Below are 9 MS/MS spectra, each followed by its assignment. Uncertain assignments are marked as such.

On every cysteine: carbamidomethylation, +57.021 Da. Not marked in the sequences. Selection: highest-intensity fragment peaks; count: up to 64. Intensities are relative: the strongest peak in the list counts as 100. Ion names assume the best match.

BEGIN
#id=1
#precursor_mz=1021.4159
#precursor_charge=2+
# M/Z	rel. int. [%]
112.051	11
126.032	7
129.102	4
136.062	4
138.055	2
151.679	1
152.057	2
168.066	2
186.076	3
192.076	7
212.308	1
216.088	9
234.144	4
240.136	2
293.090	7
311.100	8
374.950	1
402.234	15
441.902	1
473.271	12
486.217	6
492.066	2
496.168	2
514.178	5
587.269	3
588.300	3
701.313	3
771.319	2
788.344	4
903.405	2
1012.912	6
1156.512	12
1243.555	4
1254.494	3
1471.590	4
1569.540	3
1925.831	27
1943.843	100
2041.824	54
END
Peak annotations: 234.144 -> y2 +SK, 402.234 -> y4 +PA, 473.271 -> y5 +A, 588.300 -> y6 +D, 903.405 -> y9 +GEE, 1254.494 -> y12 +PSS[Phospho], 486.217 -> b4, 587.269 -> b5 +T, 701.313 -> b6 +N, 788.344 -> b7 +S, 1569.540 -> b14, 129.102 -> y1-H2O, 1156.512 -> y12-H3PO4, 1243.555 -> y13-H3PO4, 771.319 -> b7-NH3, 1471.590 -> b14-H3PO4, 1012.912 -> parent-NH3++, 2041.824 -> parent, 240.136 -> int(APA)
Call: [Acetyl]-AEKDTNSPSS[Phospho]GEEDAPASK, probability 55%; or [Acetyl]-AEKDTNSPS[Phospho]SGEEDAPASK, probability 45%
Too few site-determining ions to place the modification firmly.

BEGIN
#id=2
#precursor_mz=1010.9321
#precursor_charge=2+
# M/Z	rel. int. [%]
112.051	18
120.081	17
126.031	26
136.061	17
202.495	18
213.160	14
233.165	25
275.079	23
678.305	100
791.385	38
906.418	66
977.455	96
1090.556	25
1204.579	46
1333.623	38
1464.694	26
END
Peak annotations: 678.305 -> y6, 791.385 -> y7 +I, 906.418 -> y8 +D, 977.455 -> y9 +A, 1204.579 -> y11 +NL, 1333.623 -> y12 +E, 233.165 -> a2, 120.081 -> imm. F
Call: LFES[Phospho]MENLADIGTESER, probability 90%
Modifications: phosphorylation on S4
Cleavages seen: 6 of 16
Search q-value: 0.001

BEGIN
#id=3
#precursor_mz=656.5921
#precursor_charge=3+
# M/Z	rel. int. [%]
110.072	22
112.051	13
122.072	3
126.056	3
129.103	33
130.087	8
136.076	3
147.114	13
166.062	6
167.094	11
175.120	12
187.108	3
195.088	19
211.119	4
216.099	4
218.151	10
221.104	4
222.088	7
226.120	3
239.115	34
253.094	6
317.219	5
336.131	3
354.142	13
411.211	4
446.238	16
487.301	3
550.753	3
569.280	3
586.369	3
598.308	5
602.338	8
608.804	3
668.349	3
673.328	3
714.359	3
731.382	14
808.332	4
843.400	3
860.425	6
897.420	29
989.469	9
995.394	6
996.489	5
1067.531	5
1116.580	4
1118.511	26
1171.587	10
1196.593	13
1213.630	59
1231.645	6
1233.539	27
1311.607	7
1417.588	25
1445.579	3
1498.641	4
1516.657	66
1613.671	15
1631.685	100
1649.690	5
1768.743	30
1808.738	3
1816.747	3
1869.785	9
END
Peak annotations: 175.120 -> y1 +R, 446.238 -> y4 +PSS, 602.338 -> y5 +R, 731.382 -> y6 +E, 860.425 -> y7 +E, 989.469 -> y8 +E, 1118.511 -> y9 +E, 1233.539 -> y10 +D, 239.115 -> b2 +TH, 354.142 -> b3 +D, 714.359 -> y6-NH3, 843.400 -> y7-NH3, 550.753 -> y9-H2O++, 1417.588 -> y12-H3PO4, 1516.657 -> y13-H3PO4, 1631.685 -> y14-H3PO4, 1768.743 -> y15-H3PO4, 221.104 -> b2-H2O, 336.131 -> b3-H2O, 211.119 -> a2, 253.094 -> int(HD), 110.072 -> imm. H
Call: THDVS[Phospho]DDEEEERPSSR, probability 99%
Modifications: phosphorylation on S5
Cleavages seen: 10 of 15
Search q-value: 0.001

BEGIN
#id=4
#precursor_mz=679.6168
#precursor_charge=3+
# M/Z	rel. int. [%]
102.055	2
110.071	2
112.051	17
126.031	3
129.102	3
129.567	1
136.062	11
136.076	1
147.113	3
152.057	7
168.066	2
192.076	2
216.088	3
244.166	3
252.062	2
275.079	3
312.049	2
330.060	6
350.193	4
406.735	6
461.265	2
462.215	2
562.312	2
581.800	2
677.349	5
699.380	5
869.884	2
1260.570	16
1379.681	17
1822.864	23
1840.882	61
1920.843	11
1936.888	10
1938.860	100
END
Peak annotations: 147.113 -> y1 +K, 699.380 -> y6, 350.193 -> y6++, 406.735 -> y7++ +I, 1379.681 -> y12, 129.102 -> y1-H2O, 102.055 -> imm. E, 110.071 -> imm. H
Call: S[Phospho]S[Phospho]VSHPPDEEIHVQSTK, probability 35%; or SS[Phospho]VS[Phospho]HPPDEEIHVQSTK, probability 30%; or S[Phospho]SVS[Phospho]HPPDEEIHVQSTK, probability 25%
Too few site-determining ions to place the modification firmly.

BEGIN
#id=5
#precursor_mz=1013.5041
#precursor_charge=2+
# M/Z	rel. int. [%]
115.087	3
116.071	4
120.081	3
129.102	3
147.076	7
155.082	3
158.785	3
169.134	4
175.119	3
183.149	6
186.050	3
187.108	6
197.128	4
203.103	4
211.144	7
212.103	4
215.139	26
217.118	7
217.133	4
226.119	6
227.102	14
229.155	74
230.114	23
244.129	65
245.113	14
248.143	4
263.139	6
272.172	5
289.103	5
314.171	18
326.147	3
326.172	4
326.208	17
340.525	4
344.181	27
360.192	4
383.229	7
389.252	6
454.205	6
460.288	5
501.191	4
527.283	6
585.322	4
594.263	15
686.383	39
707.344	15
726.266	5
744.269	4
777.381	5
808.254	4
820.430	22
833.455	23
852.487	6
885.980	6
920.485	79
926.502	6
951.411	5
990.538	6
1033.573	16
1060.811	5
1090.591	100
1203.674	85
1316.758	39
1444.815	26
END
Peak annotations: 175.119 -> y1 +R, 389.252 -> y3 +LT, 460.288 -> y4 +A, 686.383 -> y6 +PE, 833.455 -> y7 +F, 920.485 -> y8 +S, 1033.573 -> y9 +I, 1090.591 -> y10 +G, 1203.674 -> y11 +L, 1316.758 -> y12 +I, 1444.815 -> y13 +Q, 197.128 -> int(LT-H2O), 215.139 -> int(LT), 227.102 -> int(PE), 314.171 -> int(EAL), 120.081 -> imm. F
Call: GTS[Phospho]QQQILGISFPEALTR, probability 80%; or GT[Phospho]SQQQILGISFPEALTR, probability 20%
Too few site-determining ions to place the modification firmly.

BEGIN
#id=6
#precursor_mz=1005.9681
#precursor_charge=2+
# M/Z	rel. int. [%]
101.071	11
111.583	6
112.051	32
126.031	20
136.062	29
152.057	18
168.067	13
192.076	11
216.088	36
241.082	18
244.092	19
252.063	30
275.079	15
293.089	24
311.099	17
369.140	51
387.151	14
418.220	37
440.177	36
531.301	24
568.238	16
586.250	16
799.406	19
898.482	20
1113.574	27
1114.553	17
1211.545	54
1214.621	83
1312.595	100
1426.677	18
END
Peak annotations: 418.220 -> y3 +GWR, 531.301 -> y4 +I, 1211.545 -> y10, 1312.595 -> y11 +T, 387.151 -> b3 +EEQ, 586.250 -> b5 +AQ, 1114.553 -> b10, 799.406 -> y7-H3PO4, 898.482 -> y8-H3PO4, 1113.574 -> y10-H3PO4, 1214.621 -> y11-H3PO4, 241.082 -> b2-H2O, 369.140 -> b3-H2O, 440.177 -> b4-H2O, 568.238 -> b5-H2O, 101.071 -> imm. Q
Call: EEQAQITSQVT[Phospho]GQIGWR, probability 98%
Modifications: phosphorylation on T11
Cleavages seen: 7 of 16
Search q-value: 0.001

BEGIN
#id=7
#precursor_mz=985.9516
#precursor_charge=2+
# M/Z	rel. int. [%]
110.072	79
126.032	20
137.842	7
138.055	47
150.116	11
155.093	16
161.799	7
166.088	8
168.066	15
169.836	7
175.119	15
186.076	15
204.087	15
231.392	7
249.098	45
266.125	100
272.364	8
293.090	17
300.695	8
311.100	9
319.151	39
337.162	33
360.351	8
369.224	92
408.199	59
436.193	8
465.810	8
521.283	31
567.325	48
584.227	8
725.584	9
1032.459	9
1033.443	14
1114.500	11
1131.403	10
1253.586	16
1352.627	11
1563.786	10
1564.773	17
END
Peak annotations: 175.119 -> y1 +R, 369.224 -> y3 +PP, 567.325 -> y5 +PT, 266.125 -> b2 +HQ, 337.162 -> b3 +A, 408.199 -> b4 +A, 521.283 -> b5 +I, 1033.443 -> y9-NH3, 1253.586 -> y12-H3PO4, 249.098 -> b2-NH3, 319.151 -> b3-H2O, 110.072 -> imm. H
Call: HQAAIVDADQSTS[Phospho]PTPPR, probability 80%; or something unlisted, probability 20%

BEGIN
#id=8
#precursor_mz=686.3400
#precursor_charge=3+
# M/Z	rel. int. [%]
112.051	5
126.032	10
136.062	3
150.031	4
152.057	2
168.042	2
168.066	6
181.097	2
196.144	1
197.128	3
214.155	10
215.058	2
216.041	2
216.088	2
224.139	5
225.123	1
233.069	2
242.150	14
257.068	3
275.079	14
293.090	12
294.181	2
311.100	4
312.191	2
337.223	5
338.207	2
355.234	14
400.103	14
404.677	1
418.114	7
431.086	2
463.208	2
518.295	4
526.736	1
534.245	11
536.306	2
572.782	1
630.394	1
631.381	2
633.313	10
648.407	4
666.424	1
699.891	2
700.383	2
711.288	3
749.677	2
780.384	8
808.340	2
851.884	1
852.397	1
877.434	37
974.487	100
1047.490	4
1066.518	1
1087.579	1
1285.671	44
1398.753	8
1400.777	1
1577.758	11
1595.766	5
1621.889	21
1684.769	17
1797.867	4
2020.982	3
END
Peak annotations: no assignments
Call: unassigned

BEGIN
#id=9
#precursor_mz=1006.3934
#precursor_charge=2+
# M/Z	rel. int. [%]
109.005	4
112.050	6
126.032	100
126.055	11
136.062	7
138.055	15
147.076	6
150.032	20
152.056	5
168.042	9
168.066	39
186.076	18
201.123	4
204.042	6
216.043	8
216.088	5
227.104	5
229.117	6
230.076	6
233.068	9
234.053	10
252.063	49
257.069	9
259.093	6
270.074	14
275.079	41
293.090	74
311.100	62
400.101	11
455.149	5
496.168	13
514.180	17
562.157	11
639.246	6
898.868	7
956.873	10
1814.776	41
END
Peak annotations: no assignments
Call: unknown

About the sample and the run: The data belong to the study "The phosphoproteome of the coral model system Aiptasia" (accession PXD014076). Sample from Exaiptasia diaphana. Peptides were produced with trypsin as the protease. Peaks come from MaxQuant's processed lists, in which most multiply charged fragments are given as 1+.